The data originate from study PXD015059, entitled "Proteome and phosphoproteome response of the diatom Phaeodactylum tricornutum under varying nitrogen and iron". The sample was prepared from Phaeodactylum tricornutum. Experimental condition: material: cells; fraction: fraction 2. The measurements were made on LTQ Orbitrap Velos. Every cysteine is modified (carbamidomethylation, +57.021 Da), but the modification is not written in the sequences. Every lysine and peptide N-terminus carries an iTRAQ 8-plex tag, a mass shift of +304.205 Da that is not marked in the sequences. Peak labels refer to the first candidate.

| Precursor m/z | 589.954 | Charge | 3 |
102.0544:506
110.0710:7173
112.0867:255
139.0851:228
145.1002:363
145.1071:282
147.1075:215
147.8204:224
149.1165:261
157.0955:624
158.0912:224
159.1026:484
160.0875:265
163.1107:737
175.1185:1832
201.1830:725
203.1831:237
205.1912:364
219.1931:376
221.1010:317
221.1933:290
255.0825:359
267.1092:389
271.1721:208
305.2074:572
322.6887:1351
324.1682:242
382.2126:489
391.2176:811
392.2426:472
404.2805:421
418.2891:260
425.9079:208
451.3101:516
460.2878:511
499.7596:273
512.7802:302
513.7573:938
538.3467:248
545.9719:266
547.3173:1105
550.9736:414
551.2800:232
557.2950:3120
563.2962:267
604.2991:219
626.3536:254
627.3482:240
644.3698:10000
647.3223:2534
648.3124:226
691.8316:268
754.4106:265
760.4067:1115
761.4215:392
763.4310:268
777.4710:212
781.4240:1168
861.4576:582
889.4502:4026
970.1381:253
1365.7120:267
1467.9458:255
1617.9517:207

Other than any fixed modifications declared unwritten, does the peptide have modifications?
Reportable modification: yes; phosphorylation on S3.

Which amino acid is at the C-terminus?
R, arginine.

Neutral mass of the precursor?
Take the m/z, subtract 1.00728, multiply what remains by 3, and you get 1766.840 Da.

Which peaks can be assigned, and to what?
m/z 644.3698: y6
m/z 110.0710: immonium H
m/z 889.4502: b6-H3PO4
m/z 557.2950: p-H3PO4+++
m/z 647.3223: b4-H3PO4
m/z 175.1185: y1
m/z 322.6887: y6++
m/z 781.4240: y7
m/z 760.4067: b5-H3PO4
m/z 547.3173: y5
m/z 513.7573: b7-H3PO4++
m/z 391.2176: y7++
m/z 305.2074: whole tag
m/z 460.2878: y4
m/z 102.0544: immonium E
m/z 382.2126: y7-H2O++
m/z 392.2426: b1
m/z 761.4215: b5-H3PO4 iso1
m/z 267.1092: internal EH
m/z 112.0867: immonium R-NH3
m/z 626.3536: y6-H2O
m/z 627.3482: y6-NH3
m/z 158.0912: y1-NH3
m/z 604.2991: y11-H3PO4++
m/z 271.1721: y2-NH3

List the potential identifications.
SAS[+79.9663]DLEHPSTALR
ID confidence: 98%

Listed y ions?
y1, y4, y5, y6 and y7.

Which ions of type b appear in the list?
b1.

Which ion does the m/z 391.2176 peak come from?
Ion y7++ is the peak at m/z 391.2176: the last 7 residues (HPSTALR), charge 2+.